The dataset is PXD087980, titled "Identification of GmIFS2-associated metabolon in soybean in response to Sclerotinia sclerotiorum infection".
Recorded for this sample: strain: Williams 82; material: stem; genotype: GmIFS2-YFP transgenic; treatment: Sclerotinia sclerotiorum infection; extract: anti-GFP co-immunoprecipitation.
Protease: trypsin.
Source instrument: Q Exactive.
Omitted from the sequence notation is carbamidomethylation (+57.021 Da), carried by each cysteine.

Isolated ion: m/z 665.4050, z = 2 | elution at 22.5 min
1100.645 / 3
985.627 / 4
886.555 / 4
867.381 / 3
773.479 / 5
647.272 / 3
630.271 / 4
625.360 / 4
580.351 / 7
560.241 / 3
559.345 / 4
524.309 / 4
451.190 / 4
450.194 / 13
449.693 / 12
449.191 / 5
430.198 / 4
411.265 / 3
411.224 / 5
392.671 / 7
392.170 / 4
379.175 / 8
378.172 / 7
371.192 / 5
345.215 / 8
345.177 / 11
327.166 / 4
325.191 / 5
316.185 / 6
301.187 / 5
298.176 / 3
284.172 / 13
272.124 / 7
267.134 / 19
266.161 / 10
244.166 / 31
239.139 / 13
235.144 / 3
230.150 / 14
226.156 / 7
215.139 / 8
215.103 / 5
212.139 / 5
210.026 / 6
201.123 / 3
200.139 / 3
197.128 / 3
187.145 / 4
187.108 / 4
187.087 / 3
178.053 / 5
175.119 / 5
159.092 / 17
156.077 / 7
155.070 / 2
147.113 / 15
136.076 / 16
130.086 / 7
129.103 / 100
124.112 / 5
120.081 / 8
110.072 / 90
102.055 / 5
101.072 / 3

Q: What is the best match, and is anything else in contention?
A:
1. TKDVLTITLTPK | 0.99

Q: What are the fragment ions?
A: 147.113 y1, 244.166 y2, 345.215 y3, 559.345 y5, 773.479 y7, 886.555 y8, 985.627 y9, 1100.645 y10, 230.150 b2, 345.177 b3, 129.103 y1-H2O, 130.086 y1-NH3, 226.156 y2-H2O, 212.139 b2-H2O, 327.166 b3-H2O

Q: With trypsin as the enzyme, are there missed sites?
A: 1, namely after K2.

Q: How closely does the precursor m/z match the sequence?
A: Calculated m/z 665.4030 implies an error of +3.0 ppm.

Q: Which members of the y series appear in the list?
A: y1, y2, y3, y5, y7, y8, y9 and y10.

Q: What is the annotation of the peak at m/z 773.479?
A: m/z 773.479 is assigned as y7, that is, the last 7 residues (TITLTPK), charge 1+.